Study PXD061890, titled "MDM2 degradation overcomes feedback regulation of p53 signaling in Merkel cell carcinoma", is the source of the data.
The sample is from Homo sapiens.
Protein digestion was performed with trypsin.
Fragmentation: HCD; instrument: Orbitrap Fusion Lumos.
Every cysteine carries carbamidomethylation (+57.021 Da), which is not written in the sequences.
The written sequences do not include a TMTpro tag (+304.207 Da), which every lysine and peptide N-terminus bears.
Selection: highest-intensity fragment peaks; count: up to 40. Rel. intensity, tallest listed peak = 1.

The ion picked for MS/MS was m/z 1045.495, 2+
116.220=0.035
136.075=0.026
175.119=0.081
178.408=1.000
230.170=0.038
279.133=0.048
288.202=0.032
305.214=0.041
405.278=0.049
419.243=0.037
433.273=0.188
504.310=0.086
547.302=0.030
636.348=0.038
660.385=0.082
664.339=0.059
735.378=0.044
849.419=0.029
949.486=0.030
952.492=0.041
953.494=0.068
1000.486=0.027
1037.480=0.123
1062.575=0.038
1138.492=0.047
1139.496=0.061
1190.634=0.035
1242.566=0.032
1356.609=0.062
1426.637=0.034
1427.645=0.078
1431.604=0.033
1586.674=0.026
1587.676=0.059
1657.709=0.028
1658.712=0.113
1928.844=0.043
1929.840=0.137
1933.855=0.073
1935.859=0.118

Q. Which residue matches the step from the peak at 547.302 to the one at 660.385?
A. Delta = 113.083; match: leucine or isoleucine (L/I) (residue mass 113.084).

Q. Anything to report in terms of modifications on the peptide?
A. No.

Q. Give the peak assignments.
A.
* 175.119 = y1 +R
* 288.202 = y2 +L
* 419.243 = y3 +M
* 547.302 = y4 +Q
* 660.385 = y5 +L
* 952.492 = y7 +YE
* 1426.637 = y11
* 1586.674 = y12 +C
* 1657.709 = y13 +A
* 433.273 = b1 +Q
* 504.310 = b2 +A
* 664.339 = b3 +C
* 735.378 = b4 +A
* 849.419 = b5 +N
* 1138.492 = b7 +CE
* 405.278 = a1
* 636.348 = a3
* 136.075 = imm. Y
* 305.214 = tag ion
* 1139.496 = b7 M+1

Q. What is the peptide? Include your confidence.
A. QACANCEYELQMLR (near certain, 99%)